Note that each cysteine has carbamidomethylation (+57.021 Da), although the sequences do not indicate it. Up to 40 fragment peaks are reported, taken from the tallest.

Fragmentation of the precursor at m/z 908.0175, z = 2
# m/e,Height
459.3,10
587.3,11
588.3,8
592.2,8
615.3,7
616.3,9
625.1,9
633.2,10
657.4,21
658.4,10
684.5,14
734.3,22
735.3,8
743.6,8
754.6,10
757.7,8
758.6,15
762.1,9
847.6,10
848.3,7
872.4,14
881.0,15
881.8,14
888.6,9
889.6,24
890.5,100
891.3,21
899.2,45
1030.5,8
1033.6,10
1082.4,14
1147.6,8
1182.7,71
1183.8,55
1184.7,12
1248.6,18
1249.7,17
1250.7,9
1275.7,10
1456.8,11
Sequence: EYLNLPSEIVPATLKK (tentative)
Ion assignments: y6 = 657.4 | y11 = 1182.7 | y11(2+) = 592.2 | y14(2+) = 762.1 | b5 = 633.2 | b5-18 = 615.3 | b5-17 = 616.3 | prec-18(2+) = 899.2 | y6 isotope = 658.4 | y11 isotope = 1183.8

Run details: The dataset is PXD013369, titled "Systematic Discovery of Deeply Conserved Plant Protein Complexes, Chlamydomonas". The biological material was derived from Chlamydomonas reinhardtii. Recorded for this sample: run type: fraction series; strain: UTEX 2337 (cell wall-less); material: whole cells; extract: nuclear extract (CelLytic PN kit); method: size exclusion fractionation (BioSep-SEC-s4000), Orbitrap Fusion; fraction: 14. Protease for the digest: trypsin. Expect fragment mass errors of up to 0.5 m/z.